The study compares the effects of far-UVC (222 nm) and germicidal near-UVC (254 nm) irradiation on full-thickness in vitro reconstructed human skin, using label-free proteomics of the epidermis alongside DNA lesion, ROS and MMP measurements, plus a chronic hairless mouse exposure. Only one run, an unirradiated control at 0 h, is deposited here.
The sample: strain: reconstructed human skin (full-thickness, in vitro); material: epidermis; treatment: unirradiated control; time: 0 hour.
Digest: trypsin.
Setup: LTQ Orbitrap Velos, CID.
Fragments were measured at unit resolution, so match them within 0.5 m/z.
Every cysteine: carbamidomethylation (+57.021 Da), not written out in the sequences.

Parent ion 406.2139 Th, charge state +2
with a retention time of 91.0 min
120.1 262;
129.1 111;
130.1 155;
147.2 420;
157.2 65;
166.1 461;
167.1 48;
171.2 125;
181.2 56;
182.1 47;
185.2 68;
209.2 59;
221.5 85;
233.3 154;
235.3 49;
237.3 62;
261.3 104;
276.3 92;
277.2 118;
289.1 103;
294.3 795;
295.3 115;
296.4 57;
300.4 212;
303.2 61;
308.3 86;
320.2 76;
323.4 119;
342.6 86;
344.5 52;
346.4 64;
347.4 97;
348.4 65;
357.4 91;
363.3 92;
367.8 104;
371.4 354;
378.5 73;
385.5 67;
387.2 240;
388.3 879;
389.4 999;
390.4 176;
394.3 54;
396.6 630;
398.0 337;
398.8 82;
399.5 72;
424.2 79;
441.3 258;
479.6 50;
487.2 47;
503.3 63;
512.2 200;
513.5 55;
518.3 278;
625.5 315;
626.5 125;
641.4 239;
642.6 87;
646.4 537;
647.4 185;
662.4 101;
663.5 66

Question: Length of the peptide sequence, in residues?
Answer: The peptide is 7 residues long.

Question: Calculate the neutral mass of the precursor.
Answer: First m/z − 1.00728, then × 2: 810.413 Da.

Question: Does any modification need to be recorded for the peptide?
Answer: Yes. Modification(s): oxidation on M6.

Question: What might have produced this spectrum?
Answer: KGNAFM(ox)K
P(correct): 99%
Next best: none close

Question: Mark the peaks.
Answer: 120.1 = F immonium, 130.1 = y1-NH3, 147.2 = y1, 276.3 = y2-H2O, 277.2 = y2-NH3, 294.3 = y2, 300.4 = b3, 371.4 = b4, 424.2 = y3-NH3, 441.3 = y3, 512.2 = y4, 518.3 = b5

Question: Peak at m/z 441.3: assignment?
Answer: The peak at m/z 441.3 is assigned to y3, which represents the last 3 residues (FMK), charge 1+.

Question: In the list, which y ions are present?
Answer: y1, y2, y3 and y4.

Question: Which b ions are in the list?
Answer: b3, b4 and b5.

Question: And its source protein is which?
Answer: Intraflagellar transport protein 172 homolog (IFT172, Q9UG01), residues 834 to 840.